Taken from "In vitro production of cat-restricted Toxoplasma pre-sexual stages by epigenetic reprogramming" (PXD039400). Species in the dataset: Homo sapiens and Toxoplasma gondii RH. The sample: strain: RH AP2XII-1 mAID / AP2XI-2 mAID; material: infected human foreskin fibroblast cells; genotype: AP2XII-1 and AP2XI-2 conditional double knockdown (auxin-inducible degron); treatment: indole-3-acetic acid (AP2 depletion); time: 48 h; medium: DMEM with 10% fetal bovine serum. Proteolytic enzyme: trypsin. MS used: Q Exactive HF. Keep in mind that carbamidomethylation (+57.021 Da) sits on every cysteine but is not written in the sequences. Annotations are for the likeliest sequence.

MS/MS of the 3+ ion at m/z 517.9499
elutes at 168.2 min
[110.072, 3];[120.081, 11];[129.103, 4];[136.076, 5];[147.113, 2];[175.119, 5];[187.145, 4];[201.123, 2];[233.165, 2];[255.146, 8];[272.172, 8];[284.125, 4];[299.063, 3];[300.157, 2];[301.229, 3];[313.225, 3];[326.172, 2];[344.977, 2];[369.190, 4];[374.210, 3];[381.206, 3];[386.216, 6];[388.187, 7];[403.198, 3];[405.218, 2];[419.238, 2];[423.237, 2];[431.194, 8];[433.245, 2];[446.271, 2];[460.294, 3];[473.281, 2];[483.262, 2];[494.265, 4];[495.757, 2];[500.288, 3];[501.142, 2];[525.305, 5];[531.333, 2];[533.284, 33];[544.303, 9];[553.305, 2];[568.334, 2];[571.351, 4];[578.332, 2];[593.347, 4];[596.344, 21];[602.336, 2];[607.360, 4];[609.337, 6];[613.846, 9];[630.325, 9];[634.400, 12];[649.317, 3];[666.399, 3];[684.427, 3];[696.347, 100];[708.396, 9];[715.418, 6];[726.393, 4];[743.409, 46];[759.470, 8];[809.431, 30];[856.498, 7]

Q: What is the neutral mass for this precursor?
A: Applying (m/z − 1.00728) × 3 yields 1550.828 Da.

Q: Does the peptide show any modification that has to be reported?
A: No modification to report.

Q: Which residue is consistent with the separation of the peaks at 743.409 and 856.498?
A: With a residue mass of 113.084, leucine or isoleucine (L/I) matches the gap of 113.089.

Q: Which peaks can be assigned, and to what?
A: immonium F (120.08), immonium Y (136.08), y1 (175.12), y2-NH3 (255.15), y2 (272.17), PDA internal (284.13), b3 (313.23), IPD internal (326.17), y3-NH3 (369.19), y3 (386.22), y6++ (405.22), PDAF internal (431.19), b5 (525.31), y4 (533.28), b6-H2O (578.33), b6 (596.34), y5 (696.35), a7 (715.42), b7 (743.41), y6 (809.43), b8 (856.50)

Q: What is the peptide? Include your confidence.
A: KAIPDAFIYFNPR (confidence 99%)

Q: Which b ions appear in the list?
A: b3, b5, b6, b7 and b8.